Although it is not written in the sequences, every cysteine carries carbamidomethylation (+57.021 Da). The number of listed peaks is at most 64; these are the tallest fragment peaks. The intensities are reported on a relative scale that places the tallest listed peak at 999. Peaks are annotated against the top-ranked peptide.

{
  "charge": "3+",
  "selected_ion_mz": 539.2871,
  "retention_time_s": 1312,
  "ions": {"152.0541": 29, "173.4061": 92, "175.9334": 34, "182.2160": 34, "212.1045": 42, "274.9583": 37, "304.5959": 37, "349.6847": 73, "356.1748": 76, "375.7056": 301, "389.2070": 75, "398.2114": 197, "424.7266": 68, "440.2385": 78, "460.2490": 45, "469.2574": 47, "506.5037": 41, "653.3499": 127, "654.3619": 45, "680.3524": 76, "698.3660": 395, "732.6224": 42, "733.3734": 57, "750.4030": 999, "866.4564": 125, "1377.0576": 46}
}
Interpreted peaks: 212.1045 [int. PGG]; 349.6847 [b6++]; 356.1748 [b3+]; 375.7056 [y8++]; 389.2070 [b7-H2O++]; 398.2114 [b7++]; 424.7266 [b8-H2O++]; 440.2385 [y4+]; 469.2574 [b4+]; 653.3499 [y7+]; 680.3524 [b6-H2O+]; 698.3660 [b6+]; 733.3734 [y8-NH3+]; 750.4030 [y8+]; 866.4564 [b8+]
Putative IDs:
1) AFHITQPAPGGVGAHR: 90%
Monoisotopic mass: 1614.8379 Da; Error: +1.0 ppm; Explained intensity: 85%; Bond coverage: 7 of 15; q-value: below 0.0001; Taxon: Ferrimicrobium acidiphilum; Order not fixed by the main ion series: A1-H3, T5-Q6, G10-V12, G13-R16

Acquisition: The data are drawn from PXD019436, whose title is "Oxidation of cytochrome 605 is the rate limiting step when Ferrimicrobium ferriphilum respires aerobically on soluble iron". This sample is of Ferrimicrobium acidiphilum DSM 19497 origin. Recorded for this sample: strain: DSM 19497; material: cells. Proteolysis was carried out with trypsin. Fragmentation: HCD; instrument: Orbitrap Fusion.